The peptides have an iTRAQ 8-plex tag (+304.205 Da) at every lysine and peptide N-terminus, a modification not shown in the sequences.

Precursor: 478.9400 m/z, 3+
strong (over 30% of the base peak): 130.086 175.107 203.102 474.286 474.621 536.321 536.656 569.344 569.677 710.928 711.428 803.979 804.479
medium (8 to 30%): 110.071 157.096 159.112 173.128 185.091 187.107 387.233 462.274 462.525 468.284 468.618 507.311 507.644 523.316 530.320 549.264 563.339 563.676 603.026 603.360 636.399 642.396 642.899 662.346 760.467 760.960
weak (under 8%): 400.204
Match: AFIHISDTAR (confidence 90%)
Mods: only the fixed ones
Formula: C57[13C]7H103N18[15N]O18
Monoisotopic mass: 1433.7934 Da
Precursor mass error: +3.3 ppm
Share of listed intensity explained: 7%
Bonds covered: 4 of 9
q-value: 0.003
Protein match: NAD-dependent epimerase/dehydratase domain-containing protein (PTTT1_LOCUS6303, A0A8J9S0J9)
Order not shown by the fragments: A1-F2, S6-R10
Assigned peaks: 110.071 immonium H, 387.233 b4^2, 400.204 y7^2, 523.316 b2, 549.264 y5, 636.399 b3, 662.346 y6

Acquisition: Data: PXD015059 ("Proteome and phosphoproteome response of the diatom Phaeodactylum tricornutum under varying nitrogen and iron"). Sampled organism(s): Phaeodactylum tricornutum. Recorded for this sample: material: cells. Protease used: trypsin. The experiment used LTQ Orbitrap Velos as its mass spectrometer.